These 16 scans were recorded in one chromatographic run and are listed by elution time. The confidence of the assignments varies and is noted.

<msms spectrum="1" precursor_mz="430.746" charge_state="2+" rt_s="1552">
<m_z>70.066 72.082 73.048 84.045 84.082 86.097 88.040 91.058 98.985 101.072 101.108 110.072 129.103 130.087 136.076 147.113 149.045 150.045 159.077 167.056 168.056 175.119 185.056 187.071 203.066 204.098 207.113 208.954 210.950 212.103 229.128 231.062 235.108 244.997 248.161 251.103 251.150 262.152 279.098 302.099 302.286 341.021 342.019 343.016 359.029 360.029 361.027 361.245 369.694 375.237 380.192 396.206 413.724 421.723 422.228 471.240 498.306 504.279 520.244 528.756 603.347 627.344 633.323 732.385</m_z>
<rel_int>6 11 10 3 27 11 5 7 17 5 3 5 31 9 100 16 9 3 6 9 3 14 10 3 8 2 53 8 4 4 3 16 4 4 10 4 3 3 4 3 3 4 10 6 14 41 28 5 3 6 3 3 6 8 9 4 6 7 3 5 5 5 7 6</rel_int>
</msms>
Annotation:
175.12	y1
375.24	y3
504.28	y4
633.32	y5
732.39	y6
101.11	a1
72.08	imm(V)
84.05	imm(E-H2O)
84.08	imm(K-NH3)
Candidates, best first:
1. KVEEVTR (0.80)
2. another sequence or form (0.20)

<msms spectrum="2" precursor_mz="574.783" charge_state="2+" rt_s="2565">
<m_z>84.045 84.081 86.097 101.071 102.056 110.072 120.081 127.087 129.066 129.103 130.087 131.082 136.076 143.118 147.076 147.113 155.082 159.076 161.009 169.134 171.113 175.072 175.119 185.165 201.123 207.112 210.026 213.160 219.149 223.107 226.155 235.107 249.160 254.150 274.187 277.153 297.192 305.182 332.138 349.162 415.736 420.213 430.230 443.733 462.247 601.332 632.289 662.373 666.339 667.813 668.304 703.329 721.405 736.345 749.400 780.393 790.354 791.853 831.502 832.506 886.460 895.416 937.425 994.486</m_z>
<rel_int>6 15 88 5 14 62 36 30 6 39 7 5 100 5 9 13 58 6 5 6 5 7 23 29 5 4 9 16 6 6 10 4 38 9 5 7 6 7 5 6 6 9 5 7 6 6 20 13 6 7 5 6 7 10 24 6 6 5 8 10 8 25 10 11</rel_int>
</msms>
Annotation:
147.11	y1
305.18	y3
420.21	y4
780.39	y7
895.42	y8
994.49	y9
155.08	b2
254.15	b3
129.10	y1-H2O
130.09	y1-NH3
127.09	a2
226.16	a3
84.08	imm(K-NH3)
120.08	imm(F)
Candidates, best first:
1. GPVN[Deamidated]NFVDASK (0.90)
2. GPVNN[Deamidated]FVDASK (0.05)
Chemical formula: C50H77N13O18 | Explained intensity: 29% | Bonds covered: 6 of 10 | Order taken from the database: G1-P2, N5-V7, A9-S10

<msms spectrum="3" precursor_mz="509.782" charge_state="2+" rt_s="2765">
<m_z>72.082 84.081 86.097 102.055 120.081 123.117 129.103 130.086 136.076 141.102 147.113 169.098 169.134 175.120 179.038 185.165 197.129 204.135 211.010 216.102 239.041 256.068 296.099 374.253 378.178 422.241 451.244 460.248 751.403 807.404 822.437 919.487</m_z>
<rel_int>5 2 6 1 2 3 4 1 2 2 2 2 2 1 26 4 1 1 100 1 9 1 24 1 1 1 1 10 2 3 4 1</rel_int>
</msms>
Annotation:
147.11	y1
204.14	y2
422.24	y4
751.40	y7
822.44	y8
919.49	y9
460.25	y9++
197.13	b2
129.10	y1-H2O
130.09	y1-NH3
451.24	y9-H2O++
169.13	a2
72.08	imm(V)
84.08	imm(K-NH3)
86.10	imm(L/I)
102.06	imm(E)
120.08	imm(F)
Candidates, best first:
1. VPASEIFAGK (0.95)
Chemical formula: C47H75N11O14 | Explained intensity: 20% | Bonds covered: 6 of 9 | Peptide ends: one end was not made by the enzyme | Order taken from the database: S4-I6, F7-A8

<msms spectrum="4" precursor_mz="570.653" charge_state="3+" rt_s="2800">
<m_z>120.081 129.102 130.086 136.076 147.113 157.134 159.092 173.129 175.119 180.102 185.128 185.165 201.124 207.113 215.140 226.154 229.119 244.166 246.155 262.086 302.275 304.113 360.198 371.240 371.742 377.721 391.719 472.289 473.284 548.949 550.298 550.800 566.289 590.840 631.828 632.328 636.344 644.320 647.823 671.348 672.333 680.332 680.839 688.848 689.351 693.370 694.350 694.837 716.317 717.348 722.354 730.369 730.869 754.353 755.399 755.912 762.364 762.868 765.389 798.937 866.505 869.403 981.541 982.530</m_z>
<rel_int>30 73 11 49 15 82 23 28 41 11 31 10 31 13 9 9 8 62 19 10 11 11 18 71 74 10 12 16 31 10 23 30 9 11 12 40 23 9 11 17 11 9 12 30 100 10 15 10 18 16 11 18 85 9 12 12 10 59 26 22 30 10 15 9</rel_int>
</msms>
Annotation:
147.11	y1
244.17	y2
866.51	y8
981.54	y9
590.84	y11++
798.94	y15++
201.12	b2
129.10	y1-H2O
130.09	y1-NH3
226.15	y2-H2O
173.13	a2
Candidates, best first:
1. ISDTLAKDPQANVLPK (0.90)
Chemical formula: C75H128N20O25 | Explained intensity: 19% | Bonds covered: 7 of 15 | Peptide ends: one end was not made by the enzyme | Order taken from the database: D3-L5, A6-K7, P9-L14

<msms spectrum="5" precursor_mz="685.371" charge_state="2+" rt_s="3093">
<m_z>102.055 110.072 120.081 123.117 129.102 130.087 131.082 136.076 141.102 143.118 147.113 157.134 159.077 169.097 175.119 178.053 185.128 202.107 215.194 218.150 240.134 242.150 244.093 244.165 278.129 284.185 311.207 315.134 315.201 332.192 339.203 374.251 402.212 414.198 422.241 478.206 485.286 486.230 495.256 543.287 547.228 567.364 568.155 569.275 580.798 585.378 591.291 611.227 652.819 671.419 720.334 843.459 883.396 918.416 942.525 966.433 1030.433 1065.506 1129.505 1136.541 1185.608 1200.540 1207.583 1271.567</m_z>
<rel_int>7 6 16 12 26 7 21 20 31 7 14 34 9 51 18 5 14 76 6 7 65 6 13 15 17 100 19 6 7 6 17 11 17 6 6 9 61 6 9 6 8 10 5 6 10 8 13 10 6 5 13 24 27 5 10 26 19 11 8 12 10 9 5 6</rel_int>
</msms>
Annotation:
147.11	y1
244.17	y2
315.20	y3
843.46	y9
942.53	y10
1185.61	y13
185.13	b2
242.15	b3
129.10	y1-H2O
130.09	y1-NH3
157.13	a2
102.06	imm(E)
Candidates, best first:
1. AIGGEVGN[Deamidated]TAALAPK (0.85)
2. another sequence or form (0.15)
Chemical formula: C59H100N16O21 | Explained intensity: 17% | Bonds covered: 7 of 14 | Order taken from the database: A1-I2, G4-E5, G7-L12

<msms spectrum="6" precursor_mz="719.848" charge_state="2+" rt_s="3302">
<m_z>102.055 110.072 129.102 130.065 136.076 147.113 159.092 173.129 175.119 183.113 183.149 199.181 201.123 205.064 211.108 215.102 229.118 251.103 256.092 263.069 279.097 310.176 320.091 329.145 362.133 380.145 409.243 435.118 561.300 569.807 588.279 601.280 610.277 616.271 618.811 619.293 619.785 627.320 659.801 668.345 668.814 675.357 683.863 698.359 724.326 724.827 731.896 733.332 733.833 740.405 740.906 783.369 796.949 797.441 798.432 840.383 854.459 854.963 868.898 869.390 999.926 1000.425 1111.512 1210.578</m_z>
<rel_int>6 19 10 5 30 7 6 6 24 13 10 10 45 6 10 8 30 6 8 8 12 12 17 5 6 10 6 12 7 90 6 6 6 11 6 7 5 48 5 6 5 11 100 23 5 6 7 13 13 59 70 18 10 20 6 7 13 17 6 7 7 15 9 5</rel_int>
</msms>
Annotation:
147.11	y1
310.18	y2
409.24	y3
668.35	y6
783.37	y7
1111.51	y10
1210.58	y11
229.12	b2
129.10	y1-H2O
211.11	b2-H2O
102.06	a1
201.12	a2
136.08	imm(Y)
Candidates, best first:
1. EVVDNVDCGVVYK (0.95)
Chemical formula: C62H99N15O22S | Explained intensity: 19% | Bonds covered: 7 of 12 | Order taken from the database: E1-V2, D4-V6, C8-V10

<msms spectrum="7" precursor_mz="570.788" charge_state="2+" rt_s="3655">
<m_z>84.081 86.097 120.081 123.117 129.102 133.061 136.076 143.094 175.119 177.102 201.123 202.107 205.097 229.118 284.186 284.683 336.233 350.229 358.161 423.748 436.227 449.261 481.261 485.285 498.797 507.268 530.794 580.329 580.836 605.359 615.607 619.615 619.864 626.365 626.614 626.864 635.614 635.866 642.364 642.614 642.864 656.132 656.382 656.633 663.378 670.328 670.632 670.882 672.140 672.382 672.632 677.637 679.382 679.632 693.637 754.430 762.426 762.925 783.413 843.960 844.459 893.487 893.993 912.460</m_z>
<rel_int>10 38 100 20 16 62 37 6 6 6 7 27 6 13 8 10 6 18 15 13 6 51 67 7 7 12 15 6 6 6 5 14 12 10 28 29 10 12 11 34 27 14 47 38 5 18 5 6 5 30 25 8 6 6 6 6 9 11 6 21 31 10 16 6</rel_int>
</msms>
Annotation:
175.12	y1
436.23	y4
507.27	y5
670.33	y6
783.41	y7
912.46	y8
229.12	b2
358.16	b3
201.12	a2
86.10	imm(L/I)
120.08	imm(F)
136.08	imm(Y)
Candidates, best first:
1. IDELYAFGGR (0.90)
Chemical formula: C52H77N13O16 | Explained intensity: 23% | Bonds covered: 6 of 9 | Peptide ends: one end was not made by the enzyme | Order taken from the database: I1-D2, F7-G9

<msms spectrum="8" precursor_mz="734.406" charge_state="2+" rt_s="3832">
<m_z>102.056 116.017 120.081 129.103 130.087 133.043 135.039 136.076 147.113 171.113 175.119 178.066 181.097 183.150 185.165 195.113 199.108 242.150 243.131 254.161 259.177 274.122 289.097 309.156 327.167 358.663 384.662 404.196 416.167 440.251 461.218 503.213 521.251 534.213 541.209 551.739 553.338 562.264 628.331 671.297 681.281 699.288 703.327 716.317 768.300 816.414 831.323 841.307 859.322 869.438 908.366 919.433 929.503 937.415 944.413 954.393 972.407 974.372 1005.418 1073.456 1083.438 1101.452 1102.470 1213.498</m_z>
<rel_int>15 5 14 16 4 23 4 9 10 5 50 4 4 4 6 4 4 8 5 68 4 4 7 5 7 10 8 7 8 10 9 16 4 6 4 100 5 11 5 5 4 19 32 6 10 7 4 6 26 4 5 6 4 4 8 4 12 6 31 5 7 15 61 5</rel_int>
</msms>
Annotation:
147.11	y1
703.33	y7
816.41	y8
929.50	y9
628.33	y12++
129.10	y1-H2O
130.09	y1-NH3
185.17	a2
102.06	imm(E)
Candidates, best first:
1. VLPTQLIPGDTEGK (0.70)
2. another sequence or form (0.30)

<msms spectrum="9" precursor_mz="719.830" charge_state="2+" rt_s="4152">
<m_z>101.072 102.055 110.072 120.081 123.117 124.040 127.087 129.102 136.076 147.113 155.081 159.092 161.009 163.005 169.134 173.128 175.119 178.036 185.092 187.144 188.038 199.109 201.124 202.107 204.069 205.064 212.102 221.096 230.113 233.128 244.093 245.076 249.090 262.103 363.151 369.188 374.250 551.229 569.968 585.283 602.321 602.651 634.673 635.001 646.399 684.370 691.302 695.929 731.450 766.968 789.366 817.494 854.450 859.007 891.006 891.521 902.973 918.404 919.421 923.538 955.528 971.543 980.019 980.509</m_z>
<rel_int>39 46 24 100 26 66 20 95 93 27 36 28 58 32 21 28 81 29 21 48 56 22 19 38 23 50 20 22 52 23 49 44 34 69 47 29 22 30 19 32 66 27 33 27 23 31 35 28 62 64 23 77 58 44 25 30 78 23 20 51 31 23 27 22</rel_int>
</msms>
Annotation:
262.10	y2
363.15	y3
551.23	y5
205.06	b2
789.37	b7
244.09	y2-H2O
245.08	y2-NH3
101.07	imm(Q)
159.09	imm(W)
Candidates, best first:
1. GM[Oxidation]PTSLWVSTTQD (0.80)
2. another sequence or form (0.20)

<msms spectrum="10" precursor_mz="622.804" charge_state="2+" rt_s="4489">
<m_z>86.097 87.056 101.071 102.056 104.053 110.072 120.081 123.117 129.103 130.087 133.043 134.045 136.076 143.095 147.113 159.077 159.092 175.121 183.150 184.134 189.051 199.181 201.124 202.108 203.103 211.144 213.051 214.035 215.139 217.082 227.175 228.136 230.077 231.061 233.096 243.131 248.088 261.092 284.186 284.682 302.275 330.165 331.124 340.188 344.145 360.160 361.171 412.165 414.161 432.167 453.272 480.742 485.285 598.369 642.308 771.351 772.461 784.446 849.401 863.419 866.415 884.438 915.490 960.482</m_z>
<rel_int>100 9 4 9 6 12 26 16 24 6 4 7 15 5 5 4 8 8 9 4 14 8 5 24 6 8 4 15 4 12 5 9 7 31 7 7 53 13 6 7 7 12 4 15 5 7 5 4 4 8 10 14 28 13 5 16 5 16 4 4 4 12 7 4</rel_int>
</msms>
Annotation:
134.05	y1
248.09	y2
361.17	y3
203.10	b2
432.17	b4
642.31	b6
771.35	b7
884.44	b8
230.08	y2-H2O
231.06	y2-NH3
344.15	y3-NH3
414.16	b4-H2O
331.12	int TND
340.19	int PIE
453.27	int PIEL
86.10	imm(L/I)
87.06	imm(N)
102.06	imm(E)
Candidates, best first:
1. TTNDPIELIND (0.99)
Chemical formula: C52H85N13O22 | Explained intensity: 41% | Bonds covered: 7 of 10 | Peptide ends: one end was not made by the enzyme | Order taken from the database: N3-D4, P5-I6

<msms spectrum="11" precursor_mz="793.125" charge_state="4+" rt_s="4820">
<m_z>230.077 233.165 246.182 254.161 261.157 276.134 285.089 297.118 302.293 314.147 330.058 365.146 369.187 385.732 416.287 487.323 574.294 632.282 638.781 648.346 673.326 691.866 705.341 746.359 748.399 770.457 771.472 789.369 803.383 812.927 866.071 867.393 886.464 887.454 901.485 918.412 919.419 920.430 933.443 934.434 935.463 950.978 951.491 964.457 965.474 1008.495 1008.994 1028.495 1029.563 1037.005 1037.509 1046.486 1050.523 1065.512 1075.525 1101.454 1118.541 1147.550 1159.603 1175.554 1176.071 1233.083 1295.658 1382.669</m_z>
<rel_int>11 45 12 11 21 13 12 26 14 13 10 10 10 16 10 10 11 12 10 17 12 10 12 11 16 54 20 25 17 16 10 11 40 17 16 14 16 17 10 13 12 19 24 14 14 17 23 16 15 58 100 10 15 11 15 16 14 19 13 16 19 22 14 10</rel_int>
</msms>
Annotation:
246.18	y2
416.29	y4
487.32	y5
770.46	y7
385.73	y7++
901.49	y8
648.35	y11++
691.87	y12++
748.40	y13++
812.93	y14++
886.46	y15++
950.98	y16++
1008.50	y17++
1037.01	y18++
1118.54	y19++
1175.55	y21++
1233.08	y22++
866.07	y23+++
261.16	b2
574.29	b5
705.34	b6
1028.50	y18-NH3++
233.17	a2
230.08	int N[Deamidated]GG
276.13	int FQ
314.15	int QGQ
1008.99	y17++ iso1
1037.51	y18++ iso1
Candidates, best first:
1. LFQGQMN[Deamidated]GGYGDEFELSHEKMPWAGLVK (0.95)
Chemical formula: C143H209N35O43S2 | Explained intensity: 55% | Bonds covered: 18 of 27 | Order taken from the database: L1-F2, Q3-Q5, H18-K20, P22-W23, G25-L26, V27-K28

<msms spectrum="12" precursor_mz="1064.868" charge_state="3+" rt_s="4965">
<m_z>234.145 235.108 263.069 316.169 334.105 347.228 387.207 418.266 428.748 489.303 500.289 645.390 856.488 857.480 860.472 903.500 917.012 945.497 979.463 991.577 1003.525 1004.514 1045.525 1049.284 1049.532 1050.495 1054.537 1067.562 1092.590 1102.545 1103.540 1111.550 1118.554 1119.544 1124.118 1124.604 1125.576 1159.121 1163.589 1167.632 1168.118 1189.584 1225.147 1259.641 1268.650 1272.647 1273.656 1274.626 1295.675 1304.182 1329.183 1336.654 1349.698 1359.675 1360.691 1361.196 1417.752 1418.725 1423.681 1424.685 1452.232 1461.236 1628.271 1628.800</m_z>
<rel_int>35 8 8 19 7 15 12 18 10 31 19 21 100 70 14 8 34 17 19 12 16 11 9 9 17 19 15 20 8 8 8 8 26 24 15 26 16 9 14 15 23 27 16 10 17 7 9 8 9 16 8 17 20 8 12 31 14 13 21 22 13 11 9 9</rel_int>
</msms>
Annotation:
979.46	y9
1050.50	y10
1163.59	y11
1349.70	y13
1189.58	y22++
Candidates, best first:
1. SSNIN[Deamidated]GKLSYSNLYTSISVLAGHYASYGPK (0.40)
2. SSN[Deamidated]INGKLSYSNLYTSISVLAGHYASYGPK (0.15)
3. another sequence or form (0.45)

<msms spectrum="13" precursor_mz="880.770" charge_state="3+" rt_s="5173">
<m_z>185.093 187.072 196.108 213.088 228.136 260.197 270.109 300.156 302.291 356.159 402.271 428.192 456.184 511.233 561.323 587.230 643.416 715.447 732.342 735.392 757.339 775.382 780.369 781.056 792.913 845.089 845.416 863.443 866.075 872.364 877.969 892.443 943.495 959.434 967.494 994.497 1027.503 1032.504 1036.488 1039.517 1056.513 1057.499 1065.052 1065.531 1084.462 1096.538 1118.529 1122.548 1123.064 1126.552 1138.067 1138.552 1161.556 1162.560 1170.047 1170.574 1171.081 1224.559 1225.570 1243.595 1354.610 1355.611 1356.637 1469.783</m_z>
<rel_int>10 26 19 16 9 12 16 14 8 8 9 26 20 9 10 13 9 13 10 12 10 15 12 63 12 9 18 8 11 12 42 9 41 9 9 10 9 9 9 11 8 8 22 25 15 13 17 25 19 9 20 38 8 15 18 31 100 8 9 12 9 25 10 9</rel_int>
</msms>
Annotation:
260.20	y2
402.27	y4
643.42	y6
1469.78	y14
735.39	y14++
792.91	y15++
877.97	y17++
943.50	y18++
1065.05	y20++
1122.55	y21++
1171.08	y22++
781.06	y22+++
187.07	b2
300.16	b3
1056.51	y20-NH3++
1162.56	y22-NH3++
270.11	int PDG
587.23	int PDGWM
Candidates, best first:
1. DAIPDGWMGLDNGPEATKEIQAALK (0.90)
Chemical formula: C115H182N30O39S | Explained intensity: 42% | Bonds covered: 11 of 24 | Peptide ends: one end was not made by the enzyme | Order taken from the database: D1-A2, G6-W7, G9-L10, N12-E19, I20-Q21, L24-K25

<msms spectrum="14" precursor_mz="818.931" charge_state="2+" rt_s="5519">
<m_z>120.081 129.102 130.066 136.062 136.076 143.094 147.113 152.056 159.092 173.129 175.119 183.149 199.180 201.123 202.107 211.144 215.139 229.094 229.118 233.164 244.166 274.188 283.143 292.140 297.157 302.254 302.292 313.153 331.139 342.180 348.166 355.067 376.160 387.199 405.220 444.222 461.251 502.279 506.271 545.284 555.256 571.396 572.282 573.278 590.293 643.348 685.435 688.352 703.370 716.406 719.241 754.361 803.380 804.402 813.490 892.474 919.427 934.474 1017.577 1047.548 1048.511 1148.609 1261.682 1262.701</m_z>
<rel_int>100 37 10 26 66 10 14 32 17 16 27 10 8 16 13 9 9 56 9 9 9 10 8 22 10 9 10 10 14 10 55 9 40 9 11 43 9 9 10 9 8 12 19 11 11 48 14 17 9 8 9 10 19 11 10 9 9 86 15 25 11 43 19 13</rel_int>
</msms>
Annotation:
643.35	y5
934.47	y8
1047.55	y9
1148.61	y10
1261.68	y11
229.09	b3
376.16	b4
590.29	b6
703.37	b7
229.12	y2-H2O
572.28	b6-H2O
573.28	b6-NH3
348.17	a4
292.14	int PGH
405.22	int LPGH
502.28	int PGHPL
688.35	int PGHPLW
120.08	imm(F)
159.09	imm(W)
Candidates, best first:
1. GGNFITLPGHPLWDL (0.80)
2. another sequence or form (0.20)

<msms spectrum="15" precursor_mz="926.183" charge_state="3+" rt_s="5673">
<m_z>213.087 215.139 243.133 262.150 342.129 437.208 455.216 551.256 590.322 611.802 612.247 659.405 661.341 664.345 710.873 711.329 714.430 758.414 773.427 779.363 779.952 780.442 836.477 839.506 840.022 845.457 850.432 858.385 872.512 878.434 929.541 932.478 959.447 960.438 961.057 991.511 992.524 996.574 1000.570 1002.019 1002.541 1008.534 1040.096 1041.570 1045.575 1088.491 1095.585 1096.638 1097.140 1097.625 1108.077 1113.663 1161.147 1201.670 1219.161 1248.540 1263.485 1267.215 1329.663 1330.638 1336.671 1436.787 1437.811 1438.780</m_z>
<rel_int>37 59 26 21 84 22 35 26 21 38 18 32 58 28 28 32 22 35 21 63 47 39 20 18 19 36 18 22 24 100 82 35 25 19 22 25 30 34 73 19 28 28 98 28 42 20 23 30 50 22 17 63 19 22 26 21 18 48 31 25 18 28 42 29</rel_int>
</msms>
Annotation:
659.41	y7
872.51	y10
929.54	y11
1000.57	y12
1113.66	y13
839.51	y18++
961.06	y20++
996.57	y21++
1040.10	y22++
1096.64	y23++
1161.15	y24++
1267.22	y26++
243.13	b2
455.22	b4
437.21	b4-H2O
215.14	a2
342.13	int PDE
1097.14	y23++ iso1
Candidates, best first:
1. ELPDEISAENPLRVVIAGGGVGGLLTAK via the M+1 peak (0.90)
Chemical formula: C122H207N33O40 | Explained intensity: 37% | Bonds covered: 12 of 27 | Order taken from the database: E1-L2, P3-D4, E9-N10, P11-V15, G19-V21, G22-K28

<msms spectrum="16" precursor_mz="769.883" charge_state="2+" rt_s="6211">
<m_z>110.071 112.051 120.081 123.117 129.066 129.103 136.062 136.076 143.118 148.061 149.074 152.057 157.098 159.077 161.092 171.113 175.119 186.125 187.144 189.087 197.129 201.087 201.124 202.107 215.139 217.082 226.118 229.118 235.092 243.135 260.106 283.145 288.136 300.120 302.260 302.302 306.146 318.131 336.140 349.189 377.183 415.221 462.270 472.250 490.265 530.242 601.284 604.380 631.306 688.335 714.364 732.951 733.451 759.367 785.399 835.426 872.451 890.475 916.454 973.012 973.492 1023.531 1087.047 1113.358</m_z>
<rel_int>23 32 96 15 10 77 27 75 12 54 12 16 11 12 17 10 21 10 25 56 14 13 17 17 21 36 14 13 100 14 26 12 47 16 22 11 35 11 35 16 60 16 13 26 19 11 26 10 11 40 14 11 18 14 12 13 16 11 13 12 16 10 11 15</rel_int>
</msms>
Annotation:
148.06	y1
235.09	y2
336.14	y3
159.08	b2
306.15	b3
377.18	b4
490.27	b5
890.48	b9
217.08	y2-H2O
318.13	y3-H2O
288.14	b3-H2O
472.25	b5-H2O
759.37	b8-H2O
872.45	b9-H2O
349.19	a4
462.27	a5
415.22	int TLAE
120.08	imm(F)
Candidates, best first:
1. GTFAIADTLAEITSE (0.99)
Chemical formula: C67H107N15O26 | Explained intensity: 41% | Bonds covered: 8 of 14 | Peptide ends: one end was not made by the enzyme | Order taken from the database: G1-T2, A6-L9, A10-I12

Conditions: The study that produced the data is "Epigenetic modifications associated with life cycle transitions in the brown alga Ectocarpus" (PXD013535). The sample was obtained from Ectocarpus siliculosus. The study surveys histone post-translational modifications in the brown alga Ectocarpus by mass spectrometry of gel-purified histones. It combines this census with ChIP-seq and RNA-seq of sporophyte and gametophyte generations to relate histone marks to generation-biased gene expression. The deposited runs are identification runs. The sample: strain: Ec32; material: histones from isolated nuclei; extract: acid-extracted histones, SDS-PAGE gel band, protease digest. Protease for the digest: trypsin. Fragmentation by HCD; spectra measured on Q Exactive HF-X.